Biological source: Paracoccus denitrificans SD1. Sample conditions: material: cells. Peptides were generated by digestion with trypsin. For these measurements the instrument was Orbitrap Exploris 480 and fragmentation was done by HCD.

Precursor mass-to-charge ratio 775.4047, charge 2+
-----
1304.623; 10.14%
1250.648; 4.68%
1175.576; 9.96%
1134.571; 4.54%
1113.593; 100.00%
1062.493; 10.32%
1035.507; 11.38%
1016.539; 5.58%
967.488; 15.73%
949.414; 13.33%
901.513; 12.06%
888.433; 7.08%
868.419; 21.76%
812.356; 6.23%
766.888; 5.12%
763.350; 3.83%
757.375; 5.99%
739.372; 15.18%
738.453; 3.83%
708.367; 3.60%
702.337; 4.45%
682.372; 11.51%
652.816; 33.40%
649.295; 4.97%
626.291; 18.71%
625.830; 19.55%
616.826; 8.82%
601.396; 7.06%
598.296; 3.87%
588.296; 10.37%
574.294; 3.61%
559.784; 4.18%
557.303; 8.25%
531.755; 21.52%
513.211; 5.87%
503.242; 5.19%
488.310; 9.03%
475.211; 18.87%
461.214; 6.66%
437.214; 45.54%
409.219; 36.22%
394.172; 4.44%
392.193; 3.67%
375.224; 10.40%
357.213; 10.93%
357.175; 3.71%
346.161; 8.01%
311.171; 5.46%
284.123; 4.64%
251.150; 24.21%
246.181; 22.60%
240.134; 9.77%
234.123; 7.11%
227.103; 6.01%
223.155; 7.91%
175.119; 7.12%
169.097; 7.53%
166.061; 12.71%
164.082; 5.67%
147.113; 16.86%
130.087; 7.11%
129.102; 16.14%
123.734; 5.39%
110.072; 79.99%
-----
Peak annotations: y9 1113.59 | immonium H 110.07 | b4 437.21 | a4 409.22 | b11^2 652.82 | internal-IH 251.15 | y2 246.18 | b9^2 531.76 | y10^2 625.83 | b8^2 475.21 | internal-PDYHL 626.29 | y1 147.11 | y1-H2O 129.10 | internal-PDYHLI 739.37 | b8 949.41 | y7 901.51 | y11^2 682.37 | y3-H2O 357.21 | y3 375.22 | b10^2 588.30 | b9 1062.49 | b11 1304.62 | b10 1175.58 | y4 488.31 | y10-H2O^2 616.83 | y9^2 557.30 | internal-IH-CO 223.16 | y1-NH3 130.09 | y5 601.40 | b7 812.36 | internal-HPDY 513.21 | y8 1016.54 | parent-NH3^2 766.89 | b6 649.30 | y10 1250.65 | y6 738.45
Peptide: ADIHPDYHLIEVK
Match confidence: 99%
PTMs: none; Formula: C71H108N18O21; Calculated monoisotopic mass: 1548.7936 Da; Precursor error: +0.8 ppm; Bond coverage: 11 of 12; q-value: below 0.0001; Observed mass: 1548.795 Da